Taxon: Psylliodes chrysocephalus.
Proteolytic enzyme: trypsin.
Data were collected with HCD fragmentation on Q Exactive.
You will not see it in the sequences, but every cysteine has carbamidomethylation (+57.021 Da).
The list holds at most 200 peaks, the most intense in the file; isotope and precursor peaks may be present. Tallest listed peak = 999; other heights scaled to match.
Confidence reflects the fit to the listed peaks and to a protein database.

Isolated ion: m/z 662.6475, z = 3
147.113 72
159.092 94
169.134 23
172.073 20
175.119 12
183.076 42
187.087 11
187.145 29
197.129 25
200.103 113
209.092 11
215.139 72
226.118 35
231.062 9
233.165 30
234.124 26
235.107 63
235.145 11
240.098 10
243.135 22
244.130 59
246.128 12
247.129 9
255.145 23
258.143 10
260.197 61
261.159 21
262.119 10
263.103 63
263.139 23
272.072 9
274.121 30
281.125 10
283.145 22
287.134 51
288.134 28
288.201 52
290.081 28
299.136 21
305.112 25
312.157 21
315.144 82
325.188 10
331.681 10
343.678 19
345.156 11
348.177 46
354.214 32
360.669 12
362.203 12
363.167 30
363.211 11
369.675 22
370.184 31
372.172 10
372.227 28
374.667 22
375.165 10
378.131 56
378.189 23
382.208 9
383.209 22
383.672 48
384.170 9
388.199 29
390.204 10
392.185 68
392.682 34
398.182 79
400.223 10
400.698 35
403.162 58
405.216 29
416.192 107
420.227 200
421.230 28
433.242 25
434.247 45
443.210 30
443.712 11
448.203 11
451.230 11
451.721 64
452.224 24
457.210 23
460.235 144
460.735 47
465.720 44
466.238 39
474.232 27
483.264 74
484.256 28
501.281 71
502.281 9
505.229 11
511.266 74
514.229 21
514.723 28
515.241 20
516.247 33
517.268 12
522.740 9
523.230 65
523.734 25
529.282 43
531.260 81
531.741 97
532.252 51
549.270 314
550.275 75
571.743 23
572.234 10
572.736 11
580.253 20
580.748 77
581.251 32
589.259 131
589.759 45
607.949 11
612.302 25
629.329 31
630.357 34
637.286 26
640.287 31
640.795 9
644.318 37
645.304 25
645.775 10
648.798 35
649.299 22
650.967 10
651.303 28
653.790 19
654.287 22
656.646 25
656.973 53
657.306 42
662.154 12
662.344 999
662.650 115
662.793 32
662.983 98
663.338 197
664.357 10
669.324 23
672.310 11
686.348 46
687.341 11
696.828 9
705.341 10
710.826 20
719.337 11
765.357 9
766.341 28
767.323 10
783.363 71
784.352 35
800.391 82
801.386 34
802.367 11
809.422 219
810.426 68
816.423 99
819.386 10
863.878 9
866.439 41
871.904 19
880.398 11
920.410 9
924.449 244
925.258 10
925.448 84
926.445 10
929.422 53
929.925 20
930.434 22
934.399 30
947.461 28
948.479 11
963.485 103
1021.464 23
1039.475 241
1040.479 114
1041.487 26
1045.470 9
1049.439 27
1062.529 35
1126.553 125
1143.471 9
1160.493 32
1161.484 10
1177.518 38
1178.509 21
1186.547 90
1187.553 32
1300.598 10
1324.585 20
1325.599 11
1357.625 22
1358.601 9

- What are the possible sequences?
  KDKEQGNFDDFLECLK
How sure: 99%

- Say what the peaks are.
  y4 549.270
y7 924.449
y8 1039.475
y6 809.422
y3 420.227
b10++ 589.259
parent+++ 662.650
y8 M+1 1040.479
parent+++ M+1 662.983
b9++ 531.741
y9 1186.547
y7 M+1 925.448
b7 800.391
y4-H2O 531.260
b10-NH3++ 580.748
y4 M+1 550.275
y1 147.113
int. LE-CO 215.139
b7-NH3 783.363
y6 M+1 810.426
b7-NH3++ 392.185
b9-NH3++ 523.230
int. FD-CO 235.107
int. FD 263.103
y2 260.197
b2 244.130
int. LEC 403.162
int. FDD 378.131
y15++ 929.422
parent-NH3+++ 656.973
b6 686.348
b10++ M+1 589.759
b8-NH3++ 465.720
parent-NH3+++ M+1 657.306
b10 1177.518
b2-H2O 226.118
b7++ 400.698
b7-NH3++ M+1 392.682
int. LECL 516.247
b10-NH3 1160.493
b3-H2O 354.214
b10-NH3++ M+1 581.251
y9 M+1 1187.553
b5 629.329
int. FL-CO 233.165
int. CL 274.121
y6++ 405.216
b8 947.461
b3 372.227
int. EC 290.081
y3 M+1 421.230
b8++ 474.232
y8 M+2 1041.487
int. NF-CO 234.124
b5-NH3 612.302
b9-NH3++ M+1 523.734
parent-H2O+++ 656.646
y8-H2O 1021.464
b6-NH3 669.324
int. LE 243.135
b11-NH3++ 654.287
y15++ M+2 930.434
y11 1357.625
int. FL 261.159
b11 1324.585
b10-H2O++ 580.253
y15++ M+1 929.925
int. GN 172.073
b12-NH3++ 710.826
b11-H2O++ 653.790
b6++ 343.678
y14++ 871.904
int. CL-CO 246.128
int. DFLE 505.229
b11 M+1 1325.599
b12++ 719.337
y5++ 331.681
int. FLE 390.204
y10 1300.598
int. NF 262.119
int. KE 258.143
y7 M+2 926.445
b9-H2O++ 522.740
b15++ 920.410
b14++ 863.878
int. DD 231.062
int. EC-H2O 272.072
b9-NH3 1045.470